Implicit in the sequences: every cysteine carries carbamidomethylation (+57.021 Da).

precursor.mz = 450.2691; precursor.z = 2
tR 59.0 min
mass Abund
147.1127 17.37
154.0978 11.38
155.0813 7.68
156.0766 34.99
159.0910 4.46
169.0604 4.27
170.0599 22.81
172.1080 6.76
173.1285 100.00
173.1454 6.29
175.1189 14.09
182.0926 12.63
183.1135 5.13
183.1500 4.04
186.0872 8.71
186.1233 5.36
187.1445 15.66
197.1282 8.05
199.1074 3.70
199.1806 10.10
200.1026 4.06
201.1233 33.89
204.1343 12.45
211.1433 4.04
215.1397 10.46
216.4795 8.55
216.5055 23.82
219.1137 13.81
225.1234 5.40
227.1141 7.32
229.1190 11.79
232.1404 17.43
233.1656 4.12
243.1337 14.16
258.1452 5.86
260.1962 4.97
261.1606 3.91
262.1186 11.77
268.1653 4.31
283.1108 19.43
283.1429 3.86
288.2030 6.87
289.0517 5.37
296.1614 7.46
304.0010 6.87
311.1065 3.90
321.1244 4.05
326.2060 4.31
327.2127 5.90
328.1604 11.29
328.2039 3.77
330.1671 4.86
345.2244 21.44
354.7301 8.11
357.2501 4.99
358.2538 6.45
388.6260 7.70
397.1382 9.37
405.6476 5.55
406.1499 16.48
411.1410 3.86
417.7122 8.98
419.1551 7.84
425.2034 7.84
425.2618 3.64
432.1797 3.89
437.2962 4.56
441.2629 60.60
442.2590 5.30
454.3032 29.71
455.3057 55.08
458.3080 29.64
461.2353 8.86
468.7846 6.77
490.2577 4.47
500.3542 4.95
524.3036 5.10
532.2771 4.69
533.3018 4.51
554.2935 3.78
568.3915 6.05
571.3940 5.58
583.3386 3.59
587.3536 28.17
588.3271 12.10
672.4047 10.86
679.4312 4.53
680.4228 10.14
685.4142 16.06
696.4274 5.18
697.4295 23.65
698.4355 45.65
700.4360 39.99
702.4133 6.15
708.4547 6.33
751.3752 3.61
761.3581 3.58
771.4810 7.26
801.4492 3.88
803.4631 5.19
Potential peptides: {"QALELLGR": "99%"}
PTMs: none; Monoisotopic mass: 898.5236 Da; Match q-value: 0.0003; Protein: Phosphatidylinositol 3-kinase catalytic subunit type 3 (PIK3C3, A0AAA9THW9); Position in protein: 347-354; Organism: Bos taurus
What each peak is: 441.2629: precursor-H2O++; 700.4360: y6+; 458.3080: y4+; 587.3536: y5+; 345.2244: y3+; 232.1404: y2+; 175.1189: y1+; 182.0926: b2-H2O+; 425.2034: b4-NH3+; 296.1614: b3-NH3+; 172.1080: a2+; 327.2127: y3-H2O+; 200.1026: b2+
Apparently also in the isolation window: TVELPPLK, 2+, precursor 448.78. Ions: 147.1127: y1+; 201.1233: b2+; 260.1962: y2+; 330.1671: b3+; 357.2501: y3+; 454.3032: y4+; 696.4274: y6+

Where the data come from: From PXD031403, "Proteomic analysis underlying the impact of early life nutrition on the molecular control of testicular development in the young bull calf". Sample from Bos taurus. Experimental condition: material: testes parenchyma. Protease for the digest: trypsin. Peptides were fragmented with HCD and the spectra were recorded on Q Exactive.